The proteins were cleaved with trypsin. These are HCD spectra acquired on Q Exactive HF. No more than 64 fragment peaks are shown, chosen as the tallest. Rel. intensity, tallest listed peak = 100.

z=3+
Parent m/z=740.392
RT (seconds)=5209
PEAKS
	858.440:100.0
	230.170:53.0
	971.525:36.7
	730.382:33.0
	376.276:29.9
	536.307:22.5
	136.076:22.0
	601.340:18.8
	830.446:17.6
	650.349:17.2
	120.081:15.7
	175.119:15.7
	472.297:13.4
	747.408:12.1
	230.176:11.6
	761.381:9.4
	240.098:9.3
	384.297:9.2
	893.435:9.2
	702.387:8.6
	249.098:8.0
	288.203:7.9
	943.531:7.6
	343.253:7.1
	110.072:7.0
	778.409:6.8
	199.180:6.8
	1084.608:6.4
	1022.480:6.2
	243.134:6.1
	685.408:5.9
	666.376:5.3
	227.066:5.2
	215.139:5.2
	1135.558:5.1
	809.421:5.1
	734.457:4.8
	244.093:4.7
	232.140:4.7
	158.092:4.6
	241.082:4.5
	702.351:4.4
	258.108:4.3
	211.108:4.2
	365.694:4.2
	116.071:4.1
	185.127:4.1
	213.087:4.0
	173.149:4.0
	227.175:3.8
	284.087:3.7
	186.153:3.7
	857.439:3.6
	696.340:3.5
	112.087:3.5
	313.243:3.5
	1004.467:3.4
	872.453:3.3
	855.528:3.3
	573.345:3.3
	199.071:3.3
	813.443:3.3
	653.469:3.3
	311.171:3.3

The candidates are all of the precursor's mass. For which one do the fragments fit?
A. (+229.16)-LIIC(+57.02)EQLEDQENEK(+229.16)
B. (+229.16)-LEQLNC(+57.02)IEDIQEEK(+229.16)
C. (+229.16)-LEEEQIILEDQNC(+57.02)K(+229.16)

(+229.16)-LEEEQIILEDQNC(+57.02)K(+229.16), option C. Matched ions (b and y): 2 for A, 3 for B and 14 for C.

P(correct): 99%
Explained peaks: b5 858.440, tag ion 230.170, b6 971.525, b4 730.382, y1 376.276, y2 536.307, b3 601.340, a5 830.446, y3 650.349, b2 472.297, y4-NH3 761.381, int(EQ-H2O) 240.098, y5 893.435, a4 702.387, a6 943.531, b1 343.253, y4 778.409, int(II-CO) 199.180, b7 1084.608, y6 1022.480, int(LE) 243.134, int(LE-CO) 215.139, y7 1135.558, int(DQ) 244.093, int(EQ) 258.108, int(II) 227.175, y6-H2O 1004.467, a3 573.345